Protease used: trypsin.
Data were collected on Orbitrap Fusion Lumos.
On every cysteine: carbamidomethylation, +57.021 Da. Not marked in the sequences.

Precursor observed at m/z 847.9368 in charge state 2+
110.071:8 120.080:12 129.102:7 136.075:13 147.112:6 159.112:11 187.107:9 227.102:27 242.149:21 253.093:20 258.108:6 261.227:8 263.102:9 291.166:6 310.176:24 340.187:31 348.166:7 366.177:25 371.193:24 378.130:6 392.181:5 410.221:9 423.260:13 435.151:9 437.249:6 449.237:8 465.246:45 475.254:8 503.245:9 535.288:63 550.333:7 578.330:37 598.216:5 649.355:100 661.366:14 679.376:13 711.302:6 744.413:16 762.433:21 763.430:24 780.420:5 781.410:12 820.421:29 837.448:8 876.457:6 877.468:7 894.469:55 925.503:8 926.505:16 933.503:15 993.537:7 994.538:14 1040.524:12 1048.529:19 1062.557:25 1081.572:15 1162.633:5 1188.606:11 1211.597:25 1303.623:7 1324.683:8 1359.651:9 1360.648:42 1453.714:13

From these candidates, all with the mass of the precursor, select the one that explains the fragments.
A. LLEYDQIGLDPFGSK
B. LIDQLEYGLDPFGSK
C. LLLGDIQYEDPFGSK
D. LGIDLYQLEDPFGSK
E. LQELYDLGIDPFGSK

Answer: E (LQELYDLGIDPFGSK).

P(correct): 0.99
Matched peaks:
147.112	y1 +K
291.166	y3 +GS
535.288	y5 +PF
820.421	y8 +GID
933.503	y9 +L
1048.529	y10 +D
1211.597	y11 +Y
1324.683	y12 +L
1453.714	y13 +E
242.149	b2 +LQ
371.193	b3 +E
129.102	y1-H2O
392.181	internal LYD
120.080	immonium F
136.075	immonium Y
Probably mixed in: HDIVITTGGVSVGDFDYLPEIYK (3+), giving b2 253.093, y2 310.176, b3 366.177, y3 423.260, b4 465.246, b5 578.330, y5 649.355, b6 679.376, b7 780.420, b8 837.448, b9 894.469, y7 925.503, b10 993.537, y8 1040.524, y11 1359.651